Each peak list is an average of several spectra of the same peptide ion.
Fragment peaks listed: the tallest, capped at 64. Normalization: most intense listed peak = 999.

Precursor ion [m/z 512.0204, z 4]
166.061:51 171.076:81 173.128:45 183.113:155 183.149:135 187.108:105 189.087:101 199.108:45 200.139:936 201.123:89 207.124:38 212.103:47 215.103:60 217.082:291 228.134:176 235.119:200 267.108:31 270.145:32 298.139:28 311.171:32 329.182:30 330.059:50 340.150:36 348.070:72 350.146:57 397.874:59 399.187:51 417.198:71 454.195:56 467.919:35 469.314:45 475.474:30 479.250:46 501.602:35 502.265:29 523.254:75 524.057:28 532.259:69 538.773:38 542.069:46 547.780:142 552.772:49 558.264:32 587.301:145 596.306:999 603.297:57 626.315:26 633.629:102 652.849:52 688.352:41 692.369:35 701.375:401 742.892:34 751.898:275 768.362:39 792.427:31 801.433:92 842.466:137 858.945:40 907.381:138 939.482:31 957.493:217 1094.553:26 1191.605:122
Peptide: NITDVTPIPHN(+0.98)GC(+57.02)RPPKK - confident
PTMs: deamidation on N11 and carbamidomethylation on C13; Molecular formula: C88H145N27O27S; Calculated monoisotopic mass: 2044.0524 Da; Bonds covered: 11 of 17; Protein match: Small ribosomal subunit protein uS11 (rpsK, P0A7R9); Taxon: Escherichia coli; Residues whose order the peaks leave open: N1-I2, G12-R14, P15-K18
Marked peaks: {"internal VT-CO": 173.13, "internal VT-H2O": 183.11, "internal DV-CO": 187.11, "internal TD-CO": 189.09, "internal TP": 199.11, "a2": 200.14, "internal VT": 201.12, "internal PH-CO": 207.12, "internal DV": 215.10, "internal TD": 217.08, "b2": 228.13, "internal PH": 235.12, "b3-H2O": 311.17, "b3": 329.18, "internal PHN(+0.98)": 350.15, "y10^3": 397.87, "internal TDVT": 417.20, "y12^3": 467.92, "y4": 469.31, "y8^2": 479.25, "y13^3": 501.60, "y9^2": 547.78, "y10^2": 596.31, "b6-H2O": 626.32, "y11^2": 652.85, "y12^2": 701.38, "y13-H2O^2": 742.89, "y13^2": 751.90, "y14-H2O^2": 792.43, "y14^2": 801.43, "y7": 842.47, "y15^2": 858.95, "y8": 957.49, "y9": 1094.55, "y10": 1191.61}

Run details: Sample source (organism): Escherichia coli. Peptides were fragmented with HCD.